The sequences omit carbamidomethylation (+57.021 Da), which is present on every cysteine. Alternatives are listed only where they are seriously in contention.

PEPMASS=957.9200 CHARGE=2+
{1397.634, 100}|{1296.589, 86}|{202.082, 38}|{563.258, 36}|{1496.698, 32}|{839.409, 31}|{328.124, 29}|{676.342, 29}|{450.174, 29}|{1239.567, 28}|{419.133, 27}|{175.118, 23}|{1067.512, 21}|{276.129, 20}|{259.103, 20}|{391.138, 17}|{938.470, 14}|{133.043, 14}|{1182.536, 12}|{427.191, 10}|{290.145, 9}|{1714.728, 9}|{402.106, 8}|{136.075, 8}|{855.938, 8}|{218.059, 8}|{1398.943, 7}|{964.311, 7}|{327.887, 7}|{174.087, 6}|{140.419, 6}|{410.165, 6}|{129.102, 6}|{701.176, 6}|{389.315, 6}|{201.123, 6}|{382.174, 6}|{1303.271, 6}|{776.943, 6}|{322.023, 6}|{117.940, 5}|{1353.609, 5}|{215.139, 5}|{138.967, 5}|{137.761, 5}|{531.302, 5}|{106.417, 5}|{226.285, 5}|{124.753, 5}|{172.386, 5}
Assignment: NSGCVTGGDEVYLLCDR
Assignment confidence: 99%
Modifications: only the fixed ones
Molecular formula: C77H123N23O30S2
Calculated monoisotopic mass: 1913.8248 Da
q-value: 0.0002
Order taken from the database: N1-S2
Peak assignments:
{1397.634, 100} "y12"|{1296.589, 86} "y11"|{202.082, 38} "b2"|{563.258, 36} "y4"|{1496.698, 32} "y13"|{839.409, 31} "y6"|{328.124, 29} "?"|{676.342, 29} "y5"|{450.174, 29} "y3"|{1239.567, 28} "y10"|{419.133, 27} "b4"|{175.118, 23} "y1"|{1067.512, 21} "y8"|{276.129, 20} "?"|{259.103, 20} "b3"|{391.138, 17} "a4"|{938.470, 14} "y7"|{133.043, 14} "imm(C(cam))"|{1182.536, 12} "y9"|{427.191, 10} "?"|{290.145, 9} "y2"|{1714.728, 9} "?"|{402.106, 8} "b4-NH3"|{136.075, 8} "imm(Y)"|{855.938, 8} "?"|{218.059, 8} "int GC"|{1398.943, 7} "?"|{964.311, 7} "?"|{327.887, 7} "?"|{174.087, 6} "a2"|{140.419, 6} "?"|{410.165, 6} "?"|{129.102, 6} "?"|{701.176, 6} "?"|{389.315, 6} "?"|{201.123, 6} "int VT"|{382.174, 6} "?"|{1303.271, 6} "?"|{776.943, 6} "?"|{322.023, 6} "?"|{117.940, 5} "?"|{1353.609, 5} "?"|{215.139, 5} "?"|{138.967, 5} "?"|{137.761, 5} "?"|{531.302, 5} "?"|{106.417, 5} "?"|{226.285, 5} "?"|{124.753, 5} "?"|{172.386, 5} "?"

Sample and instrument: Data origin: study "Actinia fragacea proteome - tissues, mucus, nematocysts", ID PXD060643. Biological source: Actinia fragacea. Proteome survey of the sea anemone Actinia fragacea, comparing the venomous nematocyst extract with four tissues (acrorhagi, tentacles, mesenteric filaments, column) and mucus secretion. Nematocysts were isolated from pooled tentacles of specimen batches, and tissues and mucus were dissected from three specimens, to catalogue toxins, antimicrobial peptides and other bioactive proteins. Sample conditions: material: nematocysts; extract: SDT buffer protein extract, trypsin digest. Cleaved with trypsin. Note that the instrument was Q Exactive HF.